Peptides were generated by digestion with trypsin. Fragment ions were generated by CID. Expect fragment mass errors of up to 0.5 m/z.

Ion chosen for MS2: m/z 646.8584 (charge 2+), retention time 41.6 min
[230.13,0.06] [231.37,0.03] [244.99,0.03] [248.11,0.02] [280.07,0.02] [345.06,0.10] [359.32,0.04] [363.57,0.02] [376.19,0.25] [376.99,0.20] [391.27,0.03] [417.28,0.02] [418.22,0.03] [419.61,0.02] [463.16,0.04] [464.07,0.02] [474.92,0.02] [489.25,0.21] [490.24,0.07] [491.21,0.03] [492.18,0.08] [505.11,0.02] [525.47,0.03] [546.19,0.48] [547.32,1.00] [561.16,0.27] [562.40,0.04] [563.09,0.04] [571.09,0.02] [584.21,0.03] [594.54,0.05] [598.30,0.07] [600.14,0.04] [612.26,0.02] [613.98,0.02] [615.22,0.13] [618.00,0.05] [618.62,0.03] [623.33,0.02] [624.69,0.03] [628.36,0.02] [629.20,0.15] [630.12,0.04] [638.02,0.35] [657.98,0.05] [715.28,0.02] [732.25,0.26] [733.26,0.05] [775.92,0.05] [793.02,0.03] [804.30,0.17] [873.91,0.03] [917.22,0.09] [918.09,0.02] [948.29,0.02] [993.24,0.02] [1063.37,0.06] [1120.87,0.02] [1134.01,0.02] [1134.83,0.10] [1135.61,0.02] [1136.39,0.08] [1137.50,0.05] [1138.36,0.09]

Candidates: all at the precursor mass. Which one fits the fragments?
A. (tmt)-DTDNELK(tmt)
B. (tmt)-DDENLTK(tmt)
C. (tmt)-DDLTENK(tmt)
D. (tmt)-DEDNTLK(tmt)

(tmt)-DTDNELK(tmt), candidate A. Ion types: b and y; matched: 10 for A, 6 for B, 7 for C and 7 for D.

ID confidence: very likely, 90%
Assignments:
638.02	precursor-H2O++
561.16	b3+
732.25	y4+
376.19	y1+
489.25	y2+
804.30	b5+
345.06	b1+
917.22	b6+
490.24	y2+ isotope
733.26	y4+ isotope
418.22	a2+
918.09	b6+ isotope
715.28	y4-NH3+